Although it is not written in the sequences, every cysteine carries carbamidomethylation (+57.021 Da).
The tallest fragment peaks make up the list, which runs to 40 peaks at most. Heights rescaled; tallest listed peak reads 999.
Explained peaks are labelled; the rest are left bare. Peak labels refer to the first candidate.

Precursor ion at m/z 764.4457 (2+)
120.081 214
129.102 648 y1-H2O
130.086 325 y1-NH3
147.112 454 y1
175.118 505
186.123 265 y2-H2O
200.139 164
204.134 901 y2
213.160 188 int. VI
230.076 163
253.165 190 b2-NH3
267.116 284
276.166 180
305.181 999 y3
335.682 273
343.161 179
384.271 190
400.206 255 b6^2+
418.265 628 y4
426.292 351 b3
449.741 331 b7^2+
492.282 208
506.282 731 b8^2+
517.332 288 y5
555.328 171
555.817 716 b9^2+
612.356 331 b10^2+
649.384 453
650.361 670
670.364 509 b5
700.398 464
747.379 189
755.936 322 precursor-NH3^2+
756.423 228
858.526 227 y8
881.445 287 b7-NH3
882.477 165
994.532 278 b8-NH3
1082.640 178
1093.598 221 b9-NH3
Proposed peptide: IRREDEVIVLTGK (99%)
Chemical formula: C66H118N20O21 | Cleavages seen: 9 of 12 | Source protein: Large ribosomal subunit protein uL24 (rplX, B4F1J5) | Protein positions: 5-17 | Organism: Proteus mirabilis | Observed mass: 1526.877 Da | Residues the ladder does not order: I1-R3, E4-D5

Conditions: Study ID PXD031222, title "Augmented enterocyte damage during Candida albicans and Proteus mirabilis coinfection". Species listed for the study: Candida albicans and Proteus mirabilis HI4320. The sample: strain: HI4320; medium: KBM cell culture medium; treatment: none (unconditioned medium); time: 5 h. Enzyme used for proteolysis: trypsin. Instrument for these spectra: Q Exactive HF.